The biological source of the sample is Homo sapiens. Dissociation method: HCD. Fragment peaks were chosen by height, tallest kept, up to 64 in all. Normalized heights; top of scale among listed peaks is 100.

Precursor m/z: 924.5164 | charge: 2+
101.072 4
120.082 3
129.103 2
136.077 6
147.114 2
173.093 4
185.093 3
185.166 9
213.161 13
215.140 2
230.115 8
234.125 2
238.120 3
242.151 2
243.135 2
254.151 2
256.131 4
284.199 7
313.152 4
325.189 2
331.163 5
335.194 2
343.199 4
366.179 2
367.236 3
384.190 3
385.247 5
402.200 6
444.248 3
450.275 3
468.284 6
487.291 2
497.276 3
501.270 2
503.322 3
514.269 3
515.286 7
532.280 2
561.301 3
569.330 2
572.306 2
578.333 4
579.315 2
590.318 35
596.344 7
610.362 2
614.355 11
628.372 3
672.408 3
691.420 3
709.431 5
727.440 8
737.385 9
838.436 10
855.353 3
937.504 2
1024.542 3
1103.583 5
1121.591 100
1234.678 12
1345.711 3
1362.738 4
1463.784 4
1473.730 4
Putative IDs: {"LVATTQIPSVTFPSASTK": "firm"}
Modified residues: none | Formula: C83H138N20O27 | Theoretical neutral mass: 1847.0040 Da | Matched intensity: 83% | Bond coverage: 13 of 17 | From protein: Mucin-7 (MUC7, Q8TAX7) | Location: 105-122 | Taxon: Homo sapiens | Measured neutral mass: 1847.018 Da
Ions assigned:
101.072 4 imm. Q
120.082 3 imm. F
129.103 2 y1-H2O
136.077 6 unassigned
147.114 2 y1
173.093 4 internal AT
185.093 3 internal PS
185.166 9 a2
213.161 13 b2
215.140 2 unassigned
230.115 8 internal TQ
234.125 2 unassigned
238.120 3 internal PSA-H2O
242.151 2 internal QI
243.135 2 unassigned
254.151 2 unassigned
256.131 4 internal PSA
284.199 7 b3
313.152 4 internal TTQ-H2O
325.189 2 internal TQI-H2O
331.163 5 internal TTQ
335.194 2 y3
343.199 4 internal TQI
366.179 2 unassigned
367.236 3 b4-H2O
384.190 3 unassigned
385.247 5 b4
402.200 6 internal ATTQ
444.248 3 internal TTQI
450.275 3 unassigned
468.284 6 b5-H2O
487.291 2 unassigned
497.276 3 unassigned
501.270 2 unassigned
503.322 3 unassigned
514.269 3 unassigned
515.286 7 unassigned
532.280 2 internal PSVTF
561.301 3 y11^2
569.330 2 unassigned
572.306 2 y6-H2O
578.333 4 unassigned
579.315 2 unassigned
590.318 35 y6
596.344 7 b6-H2O
610.362 2 unassigned
614.355 11 b6
628.372 3 unassigned
672.408 3 unassigned
691.420 3 unassigned
709.431 5 b7-H2O
727.440 8 b7
737.385 9 y7
838.436 10 y8
855.353 3 unassigned
937.504 2 y9
1024.542 3 y10
1103.583 5 y11-H2O
1121.591 100 y11
1234.678 12 y12
1345.711 3 y13-NH3
1362.738 4 y13
1463.784 4 y14
1473.730 4 unassigned